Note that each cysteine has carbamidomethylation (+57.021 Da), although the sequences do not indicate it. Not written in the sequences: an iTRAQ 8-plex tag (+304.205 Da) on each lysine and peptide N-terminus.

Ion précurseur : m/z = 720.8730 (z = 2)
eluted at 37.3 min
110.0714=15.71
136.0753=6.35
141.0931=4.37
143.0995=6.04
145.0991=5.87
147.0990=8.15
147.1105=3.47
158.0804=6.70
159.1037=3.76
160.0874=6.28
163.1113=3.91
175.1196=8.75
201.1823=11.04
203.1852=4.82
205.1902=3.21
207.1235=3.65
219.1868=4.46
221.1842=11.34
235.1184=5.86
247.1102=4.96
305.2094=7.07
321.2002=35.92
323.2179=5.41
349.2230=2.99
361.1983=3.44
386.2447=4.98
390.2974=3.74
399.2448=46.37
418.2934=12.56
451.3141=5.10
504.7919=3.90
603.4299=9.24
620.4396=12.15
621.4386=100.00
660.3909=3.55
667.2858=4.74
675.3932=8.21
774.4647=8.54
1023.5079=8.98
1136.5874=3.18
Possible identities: {"LQEVPHEGPM": "leaning"}
Observed mass: 1439.731 Da
Assignments: [(110.0714, "immonium H"), (247.1102, "y2"), (305.2094, "tag ion"), (390.2974, "a1"), (418.2934, "b1"), (504.7919, "b6++"), (667.2858, "y6"), (675.3932, "b3"), (774.4647, "b4")]

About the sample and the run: The sample material stems from Penaeus vannamei. Conditions of this sample: material: hepatopancreas; treatment: white spot syndrome virus infection; time: 12 h post infection. The proteins were cleaved with trypsin. The spectra were recorded on Q Exactive HF.